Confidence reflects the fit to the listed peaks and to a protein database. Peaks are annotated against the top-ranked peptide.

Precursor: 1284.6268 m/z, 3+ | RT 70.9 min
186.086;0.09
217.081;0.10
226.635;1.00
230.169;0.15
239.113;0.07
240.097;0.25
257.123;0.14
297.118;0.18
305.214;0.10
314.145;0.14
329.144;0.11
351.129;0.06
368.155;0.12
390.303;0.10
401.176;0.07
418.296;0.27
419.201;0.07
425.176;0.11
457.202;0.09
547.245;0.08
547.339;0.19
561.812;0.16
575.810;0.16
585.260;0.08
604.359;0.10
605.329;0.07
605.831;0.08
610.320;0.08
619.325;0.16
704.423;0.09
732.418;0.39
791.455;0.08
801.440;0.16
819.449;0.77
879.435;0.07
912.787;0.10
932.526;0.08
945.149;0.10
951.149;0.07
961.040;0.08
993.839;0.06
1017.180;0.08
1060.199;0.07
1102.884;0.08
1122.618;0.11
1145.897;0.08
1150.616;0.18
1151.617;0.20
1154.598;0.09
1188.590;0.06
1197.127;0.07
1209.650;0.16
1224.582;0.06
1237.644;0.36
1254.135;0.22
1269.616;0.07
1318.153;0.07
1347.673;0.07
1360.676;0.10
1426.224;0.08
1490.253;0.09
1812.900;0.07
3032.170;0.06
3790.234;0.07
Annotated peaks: 547.25 (y5), 418.30 (b1 +[TMTpro]-L), 547.34 (b2 +E), 604.36 (b3 +G), 732.42 (b4 +Q), 819.45 (b5 +S), 1150.62 (b8 +PPH), 575.81 (b8^2), 1237.64 (b9 +S), 619.33 (b9^2), 932.53 (b12^2 +PPK[TMTpro]), 961.04 (b13^2 +G), 1318.15 (b19^2), 217.08 (y2-NH3), 401.18 (y4-H2O), 801.44 (b5-H2O), 610.32 (b9-H2O^2), 390.30 (a1), 704.42 (a4), 791.46 (a5), 1122.62 (a8), 1209.65 (a9), 314.15 (internal QQG), 329.14 (internal QAE), 419.20 (internal SPPH), 457.20 (internal QAEQ), 305.21 (whole tag), 1151.62 (b8 isotope)
Possible sequences:
  [TMTpro]-LEGQSPPHSPPK[TMTpro]GPEEDDETIQAEQQQGQS: 90%
Elemental formula: C150[13C]14H257N41[15N]4O61; Calculated mass: 3850.8743 Da; Precursor error: -4.1 ppm; Explained intensity: 51%; Bonds covered: 11 of 29; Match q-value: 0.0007; Species: Mus musculus; Neutral mass: 3850.859 Da; Order taken from the database: P6-H8, P10-K12, P14-E19, T20-Q25, Q26-S30

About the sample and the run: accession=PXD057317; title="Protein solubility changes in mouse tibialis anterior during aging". The sample analysed here came from Mus musculus. Tissue fractions run on short SDS gels, in-gel trypsin digestion, 18-plex TMT labelling, pooled, basic pH reverse-phase HPLC fractionation, nano C18 LC-MS/MS (90 min) on Orbitrap Exploris 480, data-dependent HCD. Sample details: material: tibialis anterior muscle; fraction: 42. Protease: trypsin. Instrument: Orbitrap Exploris 480 (fragmentation by HCD).